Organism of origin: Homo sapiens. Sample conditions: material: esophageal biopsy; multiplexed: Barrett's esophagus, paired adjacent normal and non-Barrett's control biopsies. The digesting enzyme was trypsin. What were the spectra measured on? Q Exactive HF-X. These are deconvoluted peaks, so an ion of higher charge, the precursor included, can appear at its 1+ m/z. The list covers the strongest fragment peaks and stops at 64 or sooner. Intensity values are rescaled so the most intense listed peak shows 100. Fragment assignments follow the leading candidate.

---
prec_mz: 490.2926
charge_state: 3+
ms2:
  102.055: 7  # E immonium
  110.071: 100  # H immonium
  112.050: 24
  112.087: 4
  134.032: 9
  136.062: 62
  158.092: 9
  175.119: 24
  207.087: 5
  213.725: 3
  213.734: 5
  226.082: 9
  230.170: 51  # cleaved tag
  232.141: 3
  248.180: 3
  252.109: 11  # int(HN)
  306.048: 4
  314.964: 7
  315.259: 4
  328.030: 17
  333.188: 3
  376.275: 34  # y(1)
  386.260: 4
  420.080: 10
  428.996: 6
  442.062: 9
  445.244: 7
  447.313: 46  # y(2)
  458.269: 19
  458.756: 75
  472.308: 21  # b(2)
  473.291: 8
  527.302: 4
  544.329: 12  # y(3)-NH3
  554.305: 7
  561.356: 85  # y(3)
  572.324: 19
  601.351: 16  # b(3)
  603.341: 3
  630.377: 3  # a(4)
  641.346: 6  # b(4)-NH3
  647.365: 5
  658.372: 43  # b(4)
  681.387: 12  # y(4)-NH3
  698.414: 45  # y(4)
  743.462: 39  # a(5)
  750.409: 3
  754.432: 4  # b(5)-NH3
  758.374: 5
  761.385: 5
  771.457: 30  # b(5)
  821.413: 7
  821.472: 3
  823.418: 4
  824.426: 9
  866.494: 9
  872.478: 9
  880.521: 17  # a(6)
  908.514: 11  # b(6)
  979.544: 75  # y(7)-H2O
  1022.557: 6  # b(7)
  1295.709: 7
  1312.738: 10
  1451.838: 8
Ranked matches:
#1 NK[TMT6plex]EGLHNAK[TMT6plex] (almost certain)
Calculated monoisotopic mass: 1467.8564 Da
Precursor error: -0.3 ppm
Matched intensity: 60%
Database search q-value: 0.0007
Protein match: Hexokinase-1 (HK1, P19367)
Residues the ladder does not order: N1-K2